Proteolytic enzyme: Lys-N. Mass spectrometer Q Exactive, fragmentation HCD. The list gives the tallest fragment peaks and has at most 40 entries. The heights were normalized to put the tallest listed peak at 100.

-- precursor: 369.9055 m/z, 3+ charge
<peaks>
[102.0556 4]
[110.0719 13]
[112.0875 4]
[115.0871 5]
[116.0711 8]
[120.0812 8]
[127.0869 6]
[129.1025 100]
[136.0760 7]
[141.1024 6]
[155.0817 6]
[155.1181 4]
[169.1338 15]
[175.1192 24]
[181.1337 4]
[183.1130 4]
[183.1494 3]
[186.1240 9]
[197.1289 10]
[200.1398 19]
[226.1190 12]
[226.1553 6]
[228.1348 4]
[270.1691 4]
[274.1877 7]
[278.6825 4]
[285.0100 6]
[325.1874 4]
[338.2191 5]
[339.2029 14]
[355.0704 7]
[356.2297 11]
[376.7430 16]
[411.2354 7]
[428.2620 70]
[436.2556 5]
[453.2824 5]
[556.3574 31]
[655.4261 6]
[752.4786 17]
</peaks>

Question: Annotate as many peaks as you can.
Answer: 175.1192: y1; 274.1877: y2; 186.1240: y3^2; 428.2620: y4; 556.3574: y5; 278.6825: y5^2; 655.4261: y6; 752.4786: y7; 376.7430: y7^2; 356.2297: b3; 453.2824: b4; 411.2354: y4-NH3; 270.1691: y5-NH3^2; 226.1190: b2-NH3; 338.2191: b3-H2O; 339.2029: b3-NH3; 436.2556: b4-NH3; 127.0869: int(GP-CO); 155.0817: int(GP); 169.1338: int(PV-CO); 197.1289: int(PV); 200.1398: int(NL-CO); 228.1348: int(NL); 325.1874: int(NLP); 112.0875: R-NH3 immonium

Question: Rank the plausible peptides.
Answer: KNLPVKGPVR
Match confidence: 99%

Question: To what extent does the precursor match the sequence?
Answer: The calculated m/z is 369.9047, so the error is +2.0 ppm.

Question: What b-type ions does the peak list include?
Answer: b3 and b4.

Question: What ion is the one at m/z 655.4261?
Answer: It is y6 at m/z 655.4261: the last 6 residues (VKGPVR), charge 1+.

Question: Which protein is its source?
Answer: Small ribosomal subunit protein uS10 (A0A1I8GGL3), residues 178 to 187; the same sequence is also encoded elsewhere (other genes: 5).